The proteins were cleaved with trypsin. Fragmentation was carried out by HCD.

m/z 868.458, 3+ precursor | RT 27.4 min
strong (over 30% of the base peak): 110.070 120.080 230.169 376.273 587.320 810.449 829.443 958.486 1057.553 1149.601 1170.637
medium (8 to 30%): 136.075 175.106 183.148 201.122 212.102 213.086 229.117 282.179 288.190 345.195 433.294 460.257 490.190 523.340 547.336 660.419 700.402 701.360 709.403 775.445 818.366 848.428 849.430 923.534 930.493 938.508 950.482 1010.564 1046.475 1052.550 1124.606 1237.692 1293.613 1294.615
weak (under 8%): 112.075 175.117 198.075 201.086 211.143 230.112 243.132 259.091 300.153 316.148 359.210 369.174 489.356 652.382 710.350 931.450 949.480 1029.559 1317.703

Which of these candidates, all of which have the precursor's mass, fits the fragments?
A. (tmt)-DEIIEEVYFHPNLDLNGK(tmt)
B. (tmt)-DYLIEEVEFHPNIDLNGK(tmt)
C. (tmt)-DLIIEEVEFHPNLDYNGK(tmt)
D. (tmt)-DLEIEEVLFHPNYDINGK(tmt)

Answer: D
Looking at matched b and y ions, we get 11 for A, 6 for B, 9 for C and 16 for D.

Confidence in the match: confident
Labelled peaks:
- y1 +K(tmt), 376.273
- y2 +G, 433.294
- y3 +N, 547.336
- y4 +I, 660.419
- y5 +D, 775.445
- y6 +Y, 938.508
- y7 +N, 1052.550
- y8 +P, 1149.601
- b1 +(tmt)-D, 345.195
- b3 +LE, 587.320
- b4 +I, 700.402
- b5 +E, 829.443
- b6 +E, 958.486
- b7 +V, 1057.553
- b8 +L, 1170.637
- b9 +F, 1317.703
- a6, 930.493
- a7, 1029.559
- int EV-CO, 201.122
- int PN, 212.102
- int EV, 229.117
- int LE, 243.132
- int EE, 259.091
- int PNYD, 490.190
- imm. H, 110.070
- imm. F, 120.080
- imm. Y, 136.075
- tag ion, 230.169